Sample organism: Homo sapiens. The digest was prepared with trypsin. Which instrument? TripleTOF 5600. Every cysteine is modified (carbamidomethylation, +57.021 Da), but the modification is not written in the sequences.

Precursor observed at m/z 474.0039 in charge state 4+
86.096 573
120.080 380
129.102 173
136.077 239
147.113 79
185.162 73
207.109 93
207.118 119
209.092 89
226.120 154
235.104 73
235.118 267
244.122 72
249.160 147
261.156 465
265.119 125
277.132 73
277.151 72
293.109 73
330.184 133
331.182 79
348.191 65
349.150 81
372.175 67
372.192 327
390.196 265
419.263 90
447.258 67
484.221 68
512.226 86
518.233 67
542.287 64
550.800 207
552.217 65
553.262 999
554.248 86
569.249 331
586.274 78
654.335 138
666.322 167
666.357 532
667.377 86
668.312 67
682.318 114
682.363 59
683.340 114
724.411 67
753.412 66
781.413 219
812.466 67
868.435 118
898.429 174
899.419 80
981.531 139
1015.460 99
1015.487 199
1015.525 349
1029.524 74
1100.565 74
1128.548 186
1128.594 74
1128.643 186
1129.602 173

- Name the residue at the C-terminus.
  Lysine, written K.

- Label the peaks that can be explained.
  y1 at 147.113, y2 at 261.156, y3 at 390.196, y4 at 553.262, y4^2 at 277.132, y5 at 666.357, b2 at 235.104, b3 at 348.191, b4 at 447.258, b9 at 1015.487, b10 at 1128.594, y1-H2O at 129.102, y3-H2O at 372.192, b3-H2O at 330.184, a2 at 207.109, a4 at 419.263, int(PH) at 235.118, int(PHNY) at 512.226, int(PHNYG) at 569.249, immonium L/I at 86.096, immonium F at 120.080, immonium Y at 136.077

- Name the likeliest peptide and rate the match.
  FSLVPHNYGLVLYENK (prob. 0.99)

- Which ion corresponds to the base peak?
  m/z 553.262 is assigned as y4, that is, the last 4 residues (YENK), charge 1+.

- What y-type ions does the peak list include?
  y1, y2, y3, y4 and y5.

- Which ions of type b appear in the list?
  b2, b3, b4, b9 and b10.